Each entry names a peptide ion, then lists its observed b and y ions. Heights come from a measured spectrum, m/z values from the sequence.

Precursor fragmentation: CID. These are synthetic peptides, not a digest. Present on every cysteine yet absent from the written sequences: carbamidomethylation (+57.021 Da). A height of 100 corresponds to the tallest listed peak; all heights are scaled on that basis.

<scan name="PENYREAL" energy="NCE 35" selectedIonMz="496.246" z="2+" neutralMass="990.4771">
<mz_values>203.139 227.103 330.659 332.182 341.146 383.198 395.180 430.698 447.719 488.283 504.209 651.346 660.310 765.389 789.353 860.390 894.432</mz_values>
<intensity_values>3.0 29.0 4.0 2.0 12.0 2.0 17.0 68.0 2.0 66.0 1.0 17.0 6.0 100.0 5.0 10.0 23.0</intensity_values>
<ann>"y2" "b2" "b5^2+" "y3" "b3" "y6^2+" "b6^2+" "b7^2+" "y7^2+" "y4" "b4" "y5" "b5" "y6" "b6" "b7" "y7"</ann>
</scan>

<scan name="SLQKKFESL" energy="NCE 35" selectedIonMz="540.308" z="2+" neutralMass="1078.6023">
<mz_values>201.123 219.134 312.174 329.182 348.177 366.724 376.221 431.245 440.250 457.277 474.761 495.245 496.792 585.372 623.340 732.440 751.435 861.483 879.493 948.515</mz_values>
<intensity_values>39.7 33.3 3.2 12.7 4.8 4.8 3.2 100.0 66.7 11.1 36.5 7.9 34.9 19.0 57.1 25.4 95.2 73.0 55.6 4.8</intensity_values>
<ann>"b2" "y2" "y5^2+" "b3" "y3" "b6^2+" "y6^2+" "b7^2+" "y7^2+" "b4" "b8^2+" "y4" "y8^2+" "b5" "y5" "b6" "y6" "b7" "y7" "b8"</ann>
</scan>

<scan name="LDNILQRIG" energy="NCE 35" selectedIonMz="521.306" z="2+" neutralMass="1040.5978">
<mz_values>189.123 229.118 343.161 345.224 407.251 427.248 456.245 464.764 473.283 483.790 569.329 586.367 697.388 699.451 813.494 853.489 928.521</mz_values>
<intensity_values>5.0 7.0 17.0 29.0 8.0 34.0 38.0 3.0 44.0 76.0 20.0 100.0 13.0 10.0 17.0 23.0 3.0</intensity_values>
<ann>"y2" "b2" "b3" "y3" "y7^2+" "b7^2+" "b4" "y8^2+" "y4" "b8^2+" "b5" "y5" "b6" "y6" "y7" "b7" "y8"</ann>
</scan>

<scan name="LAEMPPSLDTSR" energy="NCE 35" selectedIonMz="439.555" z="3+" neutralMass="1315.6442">
<mz_values>185.128 314.171 363.199 445.212 478.226 566.769 726.349</mz_values>
<intensity_values>75.0 25.0 50.0 50.0 100.0 50.0 25.0</intensity_values>
<ann>"b2" "b3" "y3" "b4" "y4" "y10^2+" "b7"</ann>
</scan>

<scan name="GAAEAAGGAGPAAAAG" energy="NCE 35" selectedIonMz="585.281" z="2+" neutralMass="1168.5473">
<mz_values>200.103 218.114 289.151 329.146 400.183 457.241 471.220 514.262 528.241 642.321 656.300 699.342 713.321 770.379 841.416 881.411 952.448 970.459 1023.485</mz_values>
<intensity_values>3.0 4.5 3.0 16.4 17.9 13.4 86.6 38.8 16.4 14.9 35.8 100.0 6.0 43.3 35.8 9.0 20.9 4.5 44.8</intensity_values>
<ann>"b3" "y3" "y4" "b4" "b5" "y6" "b6" "y7" "b7" "y9" "b9" "y10" "b10" "y11" "y12" "b12" "b13" "y13" "b14"</ann>
</scan>

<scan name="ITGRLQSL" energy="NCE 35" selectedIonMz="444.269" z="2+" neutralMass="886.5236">
<mz_values>132.102 215.139 219.134 335.206 347.193 378.722 387.727 428.262 460.277 541.346 616.378 669.404 673.399 756.436 774.447</mz_values>
<intensity_values>5.0 29.0 35.0 12.0 5.0 30.0 63.0 8.0 1.0 8.0 1.0 67.0 100.0 15.0 37.0</intensity_values>
<ann>"y1" "b2" "y2" "b6^2+" "y3" "b7^2+" "y7^2+" "b4" "y4" "b5" "y5" "b6" "y6" "b7" "y7"</ann>
</scan>

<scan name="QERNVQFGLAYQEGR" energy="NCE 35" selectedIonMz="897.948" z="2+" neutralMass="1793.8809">
<mz_values>258.108 361.183 414.210 480.238 489.242 528.253 536.780 627.321 634.325 652.305 653.831 717.860 723.342 755.379 769.397 782.381 810.892 833.918 836.426 893.448 902.448 959.469 1040.516 1072.553 1143.591 1168.575 1267.643 1306.654 1381.686 1434.712 1563.755 1620.776</mz_values>
<intensity_values>1.0 3.0 6.0 2.0 6.0 7.0 2.0 8.0 3.0 18.0 6.0 1.0 25.0 11.0 100.0 2.0 5.0 16.0 10.0 8.0 2.0 6.0 29.0 13.0 15.0 23.0 17.0 13.0 26.0 6.0 29.0 11.0</intensity_values>
<ann>"b2" "y3" "b3" "b8^2+" "y4" "b4" "b9^2+" "b5" "y11^2+" "y5" "b11^2+" "b12^2+" "y6" "b6" "y13^2+" "b13^2+" "b14^2+" "y14^2+" "y7" "y8" "b7" "b8" "y9" "b9" "b10" "y10" "y11" "b11" "y12" "b12" "b13" "b14"</ann>
</scan>

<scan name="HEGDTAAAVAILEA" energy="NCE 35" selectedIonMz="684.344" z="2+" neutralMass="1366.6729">
<mz_values>219.098 332.182 439.157 445.266 462.215 516.303 518.757 540.205 575.299 611.242 615.371 639.820 753.316 852.385 923.422 1036.506 1149.590</mz_values>
<intensity_values>2.0 9.0 1.0 4.0 5.0 13.0 18.0 2.0 28.0 3.0 5.0 100.0 6.0 20.0 10.0 24.0 12.0</intensity_values>
<ann>"y2" "y3" "b4" "y4" "b10^2+" "y5" "b11^2+" "b5" "b12^2+" "b6" "y6" "b13^2+" "b8" "b9" "b10" "b11" "b12"</ann>
</scan>

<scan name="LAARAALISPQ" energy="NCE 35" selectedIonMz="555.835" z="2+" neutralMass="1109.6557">
<mz_values>185.128 244.129 331.161 444.245 483.304 667.425 780.509 867.541</mz_values>
<intensity_values>2.0 23.0 66.0 3.0 3.0 7.0 100.0 32.0</intensity_values>
<ann>"b2" "y2" "y3" "y4" "b5" "b7" "b8" "b9"</ann>
</scan>

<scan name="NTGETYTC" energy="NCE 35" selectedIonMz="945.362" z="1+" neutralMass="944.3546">
<mz_values>280.096 402.162 443.159 503.210 544.207 666.273 673.250 730.271 767.321 831.319</mz_values>
<intensity_values>9.3 9.3 20.4 29.6 44.4 100.0 9.3 50.0 77.8 33.3</intensity_values>
<ann>"y2" "b4" "y3" "b5" "y4" "b6" "y5" "y6" "b7" "y7"</ann>
</scan>

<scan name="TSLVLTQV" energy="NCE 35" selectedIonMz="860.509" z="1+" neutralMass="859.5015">
<mz_values>246.145 302.171 347.193 401.239 460.277 514.324 559.345 615.371 672.429 743.430</mz_values>
<intensity_values>1.1 3.3 11.1 15.6 24.4 43.3 12.2 48.9 8.9 100.0</intensity_values>
<ann>"y2" "b3" "y3" "b4" "y4" "b5" "y5" "b6" "y6" "b7"</ann>
</scan>

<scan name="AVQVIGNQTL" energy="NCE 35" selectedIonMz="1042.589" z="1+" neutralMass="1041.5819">
<mz_values>299.171 398.240 475.251 511.324 532.273 568.345 645.357 682.388 744.425 810.447 872.484 911.495</mz_values>
<intensity_values>5.0 20.0 3.0 39.0 6.0 13.0 52.0 17.0 19.0 95.0 26.0 100.0</intensity_values>
<ann>"b3" "b4" "y4" "b5" "y5" "b6" "y6" "b7" "y7" "b8" "y8" "b9"</ann>
</scan>